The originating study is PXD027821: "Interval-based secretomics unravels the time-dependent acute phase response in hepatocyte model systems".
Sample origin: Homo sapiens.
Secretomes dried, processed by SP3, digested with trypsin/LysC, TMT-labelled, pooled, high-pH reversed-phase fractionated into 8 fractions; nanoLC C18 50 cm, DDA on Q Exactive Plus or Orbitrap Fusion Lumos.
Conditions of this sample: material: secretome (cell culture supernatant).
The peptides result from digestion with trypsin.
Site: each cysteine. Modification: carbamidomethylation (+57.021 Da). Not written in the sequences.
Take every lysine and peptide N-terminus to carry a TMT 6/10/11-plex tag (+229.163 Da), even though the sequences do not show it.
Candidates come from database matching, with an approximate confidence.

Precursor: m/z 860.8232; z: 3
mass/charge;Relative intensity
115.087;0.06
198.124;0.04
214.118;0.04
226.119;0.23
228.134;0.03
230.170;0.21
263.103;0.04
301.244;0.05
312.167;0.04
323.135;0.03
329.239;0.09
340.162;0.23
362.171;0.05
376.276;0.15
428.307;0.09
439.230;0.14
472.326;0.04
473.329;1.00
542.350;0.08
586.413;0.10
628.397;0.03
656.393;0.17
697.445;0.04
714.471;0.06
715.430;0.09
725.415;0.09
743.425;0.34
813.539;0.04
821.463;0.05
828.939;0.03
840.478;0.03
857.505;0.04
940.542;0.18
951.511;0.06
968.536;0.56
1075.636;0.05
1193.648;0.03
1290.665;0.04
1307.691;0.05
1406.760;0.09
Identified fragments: 473.329 is y2; 968.536 is b7; 743.425 is b5; 340.162 is PQN internal; 226.119 is PQ internal; 230.170 is cleaved tag; 940.542 is a7; 656.393 is b4; 376.276 is y1; 439.230 is PQNV internal; 586.413 is y3; 725.415 is b5-H2O; 428.307 is b2; 1406.760 is b11; 329.239 is b1; 715.430 is a5; 542.350 is b3; 951.511 is b7-NH3; 714.471 is y4; 362.171 is VFD internal; 1075.636 is y7; 301.244 is a1; 1307.691 is b10; 198.124 is PQ-CO internal; 1290.665 is b10-NH3; 263.103 is FD internal; 697.445 is y4-NH3; 813.539 is y5; 214.118 is VN internal; 628.397 is a4; 1193.648 is b9; 228.134 is VQ internal; 840.478 is b6
Interpretation: VVNNSPQPQNVVFDVQIPK (very strong, 99%)
Mods: only the fixed ones
Theoretical neutral mass: 2579.4477 Da
Precursor mass error: +0.0 ppm
Intensity explained: 94%
Cleavages seen: 16 of 18
From protein: Inter-alpha-trypsin inhibitor heavy chain H2 (ITIH2, P19823)
Organism: Homo sapiens